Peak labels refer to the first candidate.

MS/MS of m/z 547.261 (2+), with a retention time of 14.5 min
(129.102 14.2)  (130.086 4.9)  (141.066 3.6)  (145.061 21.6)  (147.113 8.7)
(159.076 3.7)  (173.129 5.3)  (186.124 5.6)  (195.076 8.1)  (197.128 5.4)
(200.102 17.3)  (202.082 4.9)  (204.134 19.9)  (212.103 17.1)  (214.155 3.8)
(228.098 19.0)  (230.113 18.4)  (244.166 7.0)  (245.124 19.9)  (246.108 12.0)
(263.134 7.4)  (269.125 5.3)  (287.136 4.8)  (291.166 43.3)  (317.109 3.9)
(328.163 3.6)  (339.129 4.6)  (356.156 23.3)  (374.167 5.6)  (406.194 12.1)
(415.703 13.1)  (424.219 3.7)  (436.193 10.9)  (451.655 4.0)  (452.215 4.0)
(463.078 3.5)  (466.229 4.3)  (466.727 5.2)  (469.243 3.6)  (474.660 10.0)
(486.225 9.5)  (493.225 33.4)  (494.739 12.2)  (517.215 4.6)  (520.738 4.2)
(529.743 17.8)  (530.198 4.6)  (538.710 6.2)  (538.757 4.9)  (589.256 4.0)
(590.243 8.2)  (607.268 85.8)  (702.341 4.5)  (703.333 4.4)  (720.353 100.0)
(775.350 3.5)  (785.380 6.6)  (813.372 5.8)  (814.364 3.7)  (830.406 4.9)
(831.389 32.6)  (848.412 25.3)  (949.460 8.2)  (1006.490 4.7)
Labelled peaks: 147.113 is y1, 204.134 is y2, 291.166 is y3, 406.194 is y4, 493.225 is y5, 607.268 is y6, 720.353 is y7, 848.412 is y8, 949.460 is y9, 145.061 is b2, 246.108 is b3, 374.167 is b4, 129.102 is y1-H2O, 130.086 is y1-NH3, 186.124 is y2-H2O, 589.256 is y6-H2O, 590.243 is y6-NH3, 702.341 is y7-H2O, 703.333 is y7-NH3, 830.406 is y8-H2O, 831.389 is y8-NH3, 415.703 is y8-H2O 2+, 466.229 is y9-H2O 2+, 494.739 is y10-H2O 2+, 228.098 is b3-H2O, 356.156 is b4-H2O, 469.243 is b5-H2O, 141.066 is internal-GT-H2O, 159.076 is internal-GT, 202.082 is internal-NS, 212.103 is internal-TQ-H2O, 230.113 is internal-TQ, 269.125 is internal-GTQ-H2O, 287.136 is internal-GTQ, 317.109 is internal-NSD
ID: SGTQLNSDSGK
Est. probability: 0.99
PTMs: none | Elemental formula: C42H72N14O20 | Calculated monoisotopic mass: 1092.5047 Da | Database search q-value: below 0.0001 | From protein: Zinc finger protein on ecdysone puffs isoform X3 (LOC113494806, A0A7E5VLA6) | Taxon: Trichoplusia ni | Observed mass: 1092.507 Da

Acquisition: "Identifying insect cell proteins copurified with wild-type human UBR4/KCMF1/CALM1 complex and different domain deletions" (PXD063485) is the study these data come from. Sample species: Trichoplusia ni. Conditions of this sample: strain: High Five cells; material: purified recombinant human UBR4/KCMF1/CALM1 complex with copurified insect proteins; extract: HisTrap affinity and size-exclusion purification. The digesting enzyme was trypsin. The measurements used Orbitrap Exploris 480 as the mass spectrometer and HCD for fragmentation.